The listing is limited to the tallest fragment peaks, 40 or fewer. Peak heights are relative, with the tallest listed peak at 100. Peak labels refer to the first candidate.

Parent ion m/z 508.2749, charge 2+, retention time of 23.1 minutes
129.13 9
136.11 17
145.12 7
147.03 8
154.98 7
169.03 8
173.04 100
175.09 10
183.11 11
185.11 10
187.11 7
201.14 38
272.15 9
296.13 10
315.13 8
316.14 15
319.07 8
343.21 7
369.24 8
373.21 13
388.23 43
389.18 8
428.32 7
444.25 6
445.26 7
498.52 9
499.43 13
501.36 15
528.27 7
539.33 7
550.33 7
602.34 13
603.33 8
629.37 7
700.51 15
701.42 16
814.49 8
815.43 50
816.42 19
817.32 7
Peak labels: y1 = 147.03; y4 = 388.23; y5 = 501.36; y6 = 629.37; y6++ = 315.13; y7 = 700.51; y8 = 815.43; b2 = 201.14; b3 = 316.14; y1-H2O = 129.13; y2-NH3 = 187.11; b2-H2O = 183.11; b4-H2O = 369.24; a2 = 173.04; precursor-H2O++ = 499.43; y4 13C = 389.18; y8 13C = 816.42
ID: SLDAQLPSGK (confident, 99%)
Modified residues: none | Formula: C43H74N12O16 | Calculated monoisotopic mass: 1014.5346 Da | Share of listed intensity explained: 64% | Backbone bonds with an ion: 6 of 9 | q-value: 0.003 | Taxon: Mus musculus | Precursor neutral mass: 1014.535 Da | Termini: one end was not made by the enzyme | Residues whose order the peaks leave open: S1-L2, P7-G9

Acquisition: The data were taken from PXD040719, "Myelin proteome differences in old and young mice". Species: Mus musculus. Sample conditions: strain: C57BL/6J; material: sciatic nerve myelin fraction (pooled nerves); extract: myelin isolated by sucrose gradient ultracentrifugation. The digesting enzyme was trypsin. Tandem mass spectra were obtained on Orbitrap Fusion Lumos by means of HCD fragmentation. Fragment m/z values are accurate only to about 0.5.